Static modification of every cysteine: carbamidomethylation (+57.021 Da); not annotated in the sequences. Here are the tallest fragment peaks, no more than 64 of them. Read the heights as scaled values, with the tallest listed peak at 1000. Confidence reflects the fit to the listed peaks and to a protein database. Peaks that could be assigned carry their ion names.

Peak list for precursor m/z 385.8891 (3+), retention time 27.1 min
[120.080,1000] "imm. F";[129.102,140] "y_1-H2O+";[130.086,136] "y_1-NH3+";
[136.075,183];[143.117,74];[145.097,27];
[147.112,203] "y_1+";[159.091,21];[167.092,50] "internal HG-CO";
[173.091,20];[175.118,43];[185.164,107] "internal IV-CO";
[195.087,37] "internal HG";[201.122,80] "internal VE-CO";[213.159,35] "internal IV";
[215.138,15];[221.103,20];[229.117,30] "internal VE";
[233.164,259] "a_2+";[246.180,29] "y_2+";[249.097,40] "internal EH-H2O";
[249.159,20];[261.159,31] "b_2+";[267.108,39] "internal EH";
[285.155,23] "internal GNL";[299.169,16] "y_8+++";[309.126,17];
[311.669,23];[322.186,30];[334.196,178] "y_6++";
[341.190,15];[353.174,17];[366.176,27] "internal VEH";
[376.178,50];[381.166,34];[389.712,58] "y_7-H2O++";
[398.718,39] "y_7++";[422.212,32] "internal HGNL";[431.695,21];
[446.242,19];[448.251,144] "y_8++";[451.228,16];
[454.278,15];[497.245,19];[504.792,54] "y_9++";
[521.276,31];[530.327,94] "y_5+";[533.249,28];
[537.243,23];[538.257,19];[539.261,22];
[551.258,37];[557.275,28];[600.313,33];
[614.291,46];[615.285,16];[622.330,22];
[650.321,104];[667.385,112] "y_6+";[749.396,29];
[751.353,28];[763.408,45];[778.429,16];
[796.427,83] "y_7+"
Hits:
1) FIVEHGNLVK (confidence 99%)
Modified residues: none
Elemental formula: C54H86N14O14
Monoisotopic mass: 1154.6448 Da
Observed mass: 1154.645 Da
Order not shown by the fragments: G6-L8

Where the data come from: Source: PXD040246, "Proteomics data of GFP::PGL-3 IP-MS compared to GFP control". The sample was taken from Caenorhabditis elegans. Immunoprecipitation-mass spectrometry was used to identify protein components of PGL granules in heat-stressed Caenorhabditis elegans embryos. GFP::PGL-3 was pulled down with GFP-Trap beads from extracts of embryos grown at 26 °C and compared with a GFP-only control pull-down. Sample conditions: material: embryos; treatment: heat stress (26 °C); extract: GFP-Trap immunoprecipitation. Protein digestion was performed with trypsin. Fragmentation was carried out by HCD, with Orbitrap Exploris 480 as the instrument.